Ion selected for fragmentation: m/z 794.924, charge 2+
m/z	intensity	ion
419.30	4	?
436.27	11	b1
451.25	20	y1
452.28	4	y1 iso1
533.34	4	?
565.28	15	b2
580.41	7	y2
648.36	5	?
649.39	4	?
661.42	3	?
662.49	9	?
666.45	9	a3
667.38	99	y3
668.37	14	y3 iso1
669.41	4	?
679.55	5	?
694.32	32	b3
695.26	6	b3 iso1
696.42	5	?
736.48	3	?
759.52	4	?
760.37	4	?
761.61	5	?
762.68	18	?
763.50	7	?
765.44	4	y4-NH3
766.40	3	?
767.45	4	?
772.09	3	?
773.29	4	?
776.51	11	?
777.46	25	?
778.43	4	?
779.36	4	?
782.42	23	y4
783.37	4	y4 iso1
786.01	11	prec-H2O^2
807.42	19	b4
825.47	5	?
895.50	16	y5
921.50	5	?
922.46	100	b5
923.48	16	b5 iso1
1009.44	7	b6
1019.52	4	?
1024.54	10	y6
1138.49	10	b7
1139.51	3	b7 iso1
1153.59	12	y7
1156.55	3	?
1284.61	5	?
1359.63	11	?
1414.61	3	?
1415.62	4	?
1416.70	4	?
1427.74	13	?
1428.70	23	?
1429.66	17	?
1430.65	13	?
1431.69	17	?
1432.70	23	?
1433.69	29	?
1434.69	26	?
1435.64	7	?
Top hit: (+304.21)-MEELN(+0.98)SEK(+304.21)
Chance of being right: 99%
Modifications: a TMTpro tag on the N-terminus, deamidation on N5 and a TMTpro tag on K8
Calculated monoisotopic mass: 1587.8311 Da
Bond coverage: 7 of 7
Observed mass: 1587.833 Da

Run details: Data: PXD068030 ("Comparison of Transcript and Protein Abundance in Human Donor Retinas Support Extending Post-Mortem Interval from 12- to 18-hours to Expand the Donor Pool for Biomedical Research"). Taxon: Homo sapiens. Experimental condition: material: retina (macular punch inferior to fovea); mixed in multiplex: post-mortem interval 12 h and 18 h, 7 donors; fraction: high pH fraction 20% acetonitrile. The digest was prepared with trypsin. Acquired on Orbitrap Eclipse with CID. Fragment masses are of low resolution, good to about 0.5 m/z.